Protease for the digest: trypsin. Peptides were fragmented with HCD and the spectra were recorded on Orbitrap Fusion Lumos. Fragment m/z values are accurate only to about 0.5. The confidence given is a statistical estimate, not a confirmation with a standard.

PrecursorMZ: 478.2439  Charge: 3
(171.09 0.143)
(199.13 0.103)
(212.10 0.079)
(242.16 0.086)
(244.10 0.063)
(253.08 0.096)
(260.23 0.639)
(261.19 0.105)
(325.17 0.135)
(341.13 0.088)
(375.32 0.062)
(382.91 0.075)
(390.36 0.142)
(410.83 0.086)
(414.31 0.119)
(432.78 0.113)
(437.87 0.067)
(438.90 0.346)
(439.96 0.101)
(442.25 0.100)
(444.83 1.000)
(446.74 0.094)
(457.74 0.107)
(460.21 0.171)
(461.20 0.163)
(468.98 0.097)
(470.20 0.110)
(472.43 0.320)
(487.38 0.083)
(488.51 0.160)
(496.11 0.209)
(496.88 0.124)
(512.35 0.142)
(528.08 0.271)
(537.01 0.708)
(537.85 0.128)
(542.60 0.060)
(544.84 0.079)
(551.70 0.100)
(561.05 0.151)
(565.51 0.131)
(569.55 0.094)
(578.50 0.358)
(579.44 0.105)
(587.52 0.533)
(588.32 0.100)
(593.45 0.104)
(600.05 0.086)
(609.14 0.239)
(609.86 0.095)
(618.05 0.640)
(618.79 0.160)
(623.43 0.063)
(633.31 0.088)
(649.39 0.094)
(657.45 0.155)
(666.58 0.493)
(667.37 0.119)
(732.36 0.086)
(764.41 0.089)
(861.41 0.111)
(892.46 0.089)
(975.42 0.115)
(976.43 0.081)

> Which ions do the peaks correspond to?
260.23 y2 +IK
375.32 y3 +D
512.35 y4 +H
649.39 y5 +H
764.41 y6 +D
382.91 y6++
892.46 y7 +K
446.74 y7++
561.05 y9++ +EV
618.05 y10++ +N
666.58 y11++ +P
444.83 y11+++
199.13 b2 +TP
442.25 b4 +NE
587.52 b10++
242.16 y2-H2O
437.87 y7-H2O++
578.50 b10-H2O++
171.09 a2
472.43 p-H2O+++

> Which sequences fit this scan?
1. TPNEVKDHHDIK, probability 0.99